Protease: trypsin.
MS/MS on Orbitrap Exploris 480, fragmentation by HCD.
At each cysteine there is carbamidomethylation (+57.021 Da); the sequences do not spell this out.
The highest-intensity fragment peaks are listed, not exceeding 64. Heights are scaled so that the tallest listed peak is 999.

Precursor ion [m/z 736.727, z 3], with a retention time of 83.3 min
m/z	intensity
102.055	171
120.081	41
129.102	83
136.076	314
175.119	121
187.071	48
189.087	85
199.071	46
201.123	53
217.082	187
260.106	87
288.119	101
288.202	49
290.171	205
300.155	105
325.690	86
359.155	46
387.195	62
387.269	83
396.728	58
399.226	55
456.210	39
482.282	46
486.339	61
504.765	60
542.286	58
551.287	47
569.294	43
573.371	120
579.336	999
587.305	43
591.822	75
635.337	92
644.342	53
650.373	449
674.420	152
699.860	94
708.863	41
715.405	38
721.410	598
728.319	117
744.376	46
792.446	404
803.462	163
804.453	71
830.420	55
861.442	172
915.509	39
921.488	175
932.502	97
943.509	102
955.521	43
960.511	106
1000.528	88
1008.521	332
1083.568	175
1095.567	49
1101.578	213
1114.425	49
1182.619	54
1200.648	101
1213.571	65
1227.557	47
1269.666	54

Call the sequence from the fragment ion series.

The precursor at m/z 736.727 with charge 3+ has a neutral mass of 2207.159 Da.

y fragments, read from the C-terminus, starting with one water and one proton (19.018):
y1 175.119: +156.101 = R
y? 482.282: +307.163 = a stretch that the mass alone does not identify
y? 579.336: +97.054 = P
y? 650.373: +71.037 = A
y? 721.410: +71.037 = A
y? 792.446: +71.036 = A
y? 921.488: +129.042 = E
y? 1008.521: +87.033 = S
Spacing between the final y ion and MH+: 1199.65 = a stretch that the mass alone does not identify

b series, read from the N-terminus, starting from a proton (1.007):
b? 187.071: +186.064 = tentatively W, or A + D, or E + G, order unknown
b? 300.155: +113.084 = L/I
b? 587.305: +287.150 = tentatively M + R, order unknown
b? 715.405: +128.100 = K
b? 830.420: +115.015 = D
b? 943.509: +113.089 = L/I
b? 1000.528: +57.019 = G
b? 1101.578: +101.050 = T
b? 1200.648: +99.070 = V

Combined: <gap 186.064>L<gap 287.150>KDLGTVSEAAAP<gap 307.163>R. These steps give only the mass of each gap. Mass does not tell L from I, so L stands for either.

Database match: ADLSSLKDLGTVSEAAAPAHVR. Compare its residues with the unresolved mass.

Gap 186.064 -> AD (186.064)
Gap 287.150 -> SSL (287.148)
Gap 307.163 -> AHV (307.164)
The peptide's calculated mass is 2207.155 Da.

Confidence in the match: near certain
Interpreted peaks: [(579.34, "y5"), (721.41, "y7"), (650.37, "y6"), (792.45, "y8"), (1008.52, "y10"), (1101.58, "b11"), (290.17, "y5++"), (1083.57, "b11-H2O"), (921.49, "y9"), (102.06, "imm(E)"), (175.12, "y1"), (300.16, "b3"), (943.51, "b9"), (288.12, "SEA internal"), (1200.65, "b12"), (699.86, "b14-H2O++"), (635.34, "b13-H2O++"), (1000.53, "b10"), (325.69, "y6++"), (591.82, "b12-H2O++"), (504.77, "y10++"), (542.29, "b11-H2O++"), (396.73, "y8++"), (830.42, "b8"), (1269.67, "b13-H2O"), (644.34, "b13++"), (201.12, "LS internal"), (187.07, "b2"), (551.29, "b11++"), (744.38, "b15++"), (482.28, "y4"), (359.16, "SEAA internal"), (587.31, "b6"), (569.29, "b6-H2O"), (708.86, "b14++"), (456.21, "b5-H2O"), (915.51, "a9"), (715.41, "b7")]
Probable co-eluting peptide: SETSSNDDYDYEETSVVLR [z=3] - b2 217.08, y2 288.20, y3 387.27, y4 486.34, y5 573.37, y6 674.42, y7 803.46, y8 932.50, y9 1095.57